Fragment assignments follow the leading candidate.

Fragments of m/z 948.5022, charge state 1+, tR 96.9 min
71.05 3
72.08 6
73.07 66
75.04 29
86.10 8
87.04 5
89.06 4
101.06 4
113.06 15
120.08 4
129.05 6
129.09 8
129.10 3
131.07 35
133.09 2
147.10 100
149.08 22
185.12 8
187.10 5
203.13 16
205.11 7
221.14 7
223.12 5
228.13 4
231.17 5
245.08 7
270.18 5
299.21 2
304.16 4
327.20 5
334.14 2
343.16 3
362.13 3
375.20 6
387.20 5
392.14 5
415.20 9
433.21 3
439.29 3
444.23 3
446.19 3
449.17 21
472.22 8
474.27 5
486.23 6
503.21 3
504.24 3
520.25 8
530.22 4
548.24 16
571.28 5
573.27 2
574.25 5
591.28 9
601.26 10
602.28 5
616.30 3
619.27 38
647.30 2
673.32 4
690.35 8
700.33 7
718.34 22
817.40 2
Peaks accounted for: {"231.17": "y2", "245.08": "b2", "392.14": "b3", "449.17": "b4", "548.24": "b5", "619.27": "b6", "718.34": "b7", "817.40": "b8", "530.22": "b5-H2O", "601.26": "b6-H2O", "700.33": "b7-H2O", "591.28": "a6", "690.35": "a7", "228.13": "internal GVA", "270.18": "internal VAV", "304.16": "internal FGV", "327.20": "internal GVAV", "334.14": "internal EFG", "375.20": "internal FGVA", "433.21": "internal EFGV", "72.08": "immonium V", "86.10": "immonium L/I", "120.08": "immonium F"}
Best match: DEFGVAVVI
Confidence in the match: secure, 99%
Alternatives: none in contention
Modifications: none; Monoisotopic mass: 947.4964 Da; Share of listed intensity explained: 31%; Measured neutral mass: 947.495 Da; Residues whose order the peaks leave open: D1-E2

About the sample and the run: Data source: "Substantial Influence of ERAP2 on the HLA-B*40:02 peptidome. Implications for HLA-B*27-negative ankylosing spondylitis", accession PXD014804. Sample source (organism): Homo sapiens. Recorded for this sample: strain: HMy2.C1R transfected with HLA-B*40:02; material: B lymphoblastoid cells; extract: HLA class I-bound peptides (W6/32 immunoaffinity, acid elution). Enzyme: none (no digestion step). The instrument was Q Exactive, and the fragmentation method was HCD.